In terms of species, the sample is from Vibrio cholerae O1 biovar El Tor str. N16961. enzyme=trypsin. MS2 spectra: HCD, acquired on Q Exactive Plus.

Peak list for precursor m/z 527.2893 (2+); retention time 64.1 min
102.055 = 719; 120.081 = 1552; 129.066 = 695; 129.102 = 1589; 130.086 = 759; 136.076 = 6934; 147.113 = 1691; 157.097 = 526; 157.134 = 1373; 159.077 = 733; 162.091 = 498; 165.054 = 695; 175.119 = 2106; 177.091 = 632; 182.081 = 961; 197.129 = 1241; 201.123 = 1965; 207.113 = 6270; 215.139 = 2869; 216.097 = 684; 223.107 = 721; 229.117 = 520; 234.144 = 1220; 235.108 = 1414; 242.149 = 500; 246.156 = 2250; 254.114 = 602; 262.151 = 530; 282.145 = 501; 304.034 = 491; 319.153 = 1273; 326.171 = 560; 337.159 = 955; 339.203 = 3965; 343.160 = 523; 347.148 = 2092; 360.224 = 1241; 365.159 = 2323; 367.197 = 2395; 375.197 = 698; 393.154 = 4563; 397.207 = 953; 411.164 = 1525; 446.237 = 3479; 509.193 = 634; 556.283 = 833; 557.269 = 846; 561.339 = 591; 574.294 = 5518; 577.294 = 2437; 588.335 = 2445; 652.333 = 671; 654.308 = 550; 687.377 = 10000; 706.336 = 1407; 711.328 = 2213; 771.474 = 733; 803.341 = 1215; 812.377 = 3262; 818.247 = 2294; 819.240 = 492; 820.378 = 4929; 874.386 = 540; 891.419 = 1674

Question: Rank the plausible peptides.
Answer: [Gln->pyro-Glu]-QAAILQAEAR
Estimated probability: 99%

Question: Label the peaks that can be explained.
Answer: y1 = 175.119 | y2 = 246.156 | y3 = 375.197 | y4 = 446.237 | y5 = 574.294 | y6 = 687.377 | b3 = 254.114 | b4 = 367.197 | y5-H2O = 556.283 | y5-NH3 = 557.269 | a4 = 339.203 | imm. E = 102.055

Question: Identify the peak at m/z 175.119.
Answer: At m/z 175.119 the ion is y1, which denotes the last residue (R), charge 1+.

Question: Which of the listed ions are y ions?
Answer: y1, y2, y3, y4, y5 and y6.

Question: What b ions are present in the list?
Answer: b3 and b4.

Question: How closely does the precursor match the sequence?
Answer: The m/z calculates to 527.2880, so the error is +2.5 ppm.